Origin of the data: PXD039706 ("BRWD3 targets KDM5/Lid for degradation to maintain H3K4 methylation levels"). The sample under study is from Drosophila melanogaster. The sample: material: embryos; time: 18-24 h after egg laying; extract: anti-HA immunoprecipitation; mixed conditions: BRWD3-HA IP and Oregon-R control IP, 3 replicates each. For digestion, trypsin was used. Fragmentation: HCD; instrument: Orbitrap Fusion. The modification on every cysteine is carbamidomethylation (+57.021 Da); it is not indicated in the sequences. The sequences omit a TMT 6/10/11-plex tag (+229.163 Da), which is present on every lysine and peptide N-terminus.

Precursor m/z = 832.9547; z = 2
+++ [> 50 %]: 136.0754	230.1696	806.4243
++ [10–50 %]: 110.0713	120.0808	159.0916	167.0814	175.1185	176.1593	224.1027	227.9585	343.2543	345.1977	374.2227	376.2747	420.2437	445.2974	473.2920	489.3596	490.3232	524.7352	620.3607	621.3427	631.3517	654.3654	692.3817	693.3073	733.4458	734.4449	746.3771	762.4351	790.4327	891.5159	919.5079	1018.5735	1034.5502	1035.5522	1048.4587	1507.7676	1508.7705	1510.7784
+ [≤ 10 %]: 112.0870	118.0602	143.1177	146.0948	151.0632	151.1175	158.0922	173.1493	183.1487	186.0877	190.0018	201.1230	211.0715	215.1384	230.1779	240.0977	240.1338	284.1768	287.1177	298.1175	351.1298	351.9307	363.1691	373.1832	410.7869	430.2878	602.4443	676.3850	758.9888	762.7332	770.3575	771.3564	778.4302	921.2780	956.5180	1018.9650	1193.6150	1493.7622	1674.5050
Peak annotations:
230.1696  intact tag
175.1185  y1
631.3517  y5
620.3607  b4
120.0808  Imm-F
159.0916  Imm-W
1034.5502  b7
445.2974  a3
473.2920  b3
733.4458  b5
746.3771  y6
374.2227  b2
373.1832  y3-17
112.0870  Imm-R-17
158.0922  y1-17
Suggested sequence: GSVFLWDLQTNR
P(correct): 99%
Chemical formula: C73[13C]4H118N19[15N]O21
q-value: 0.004
Residues whose order the peaks leave open: G1-S2, L8-N11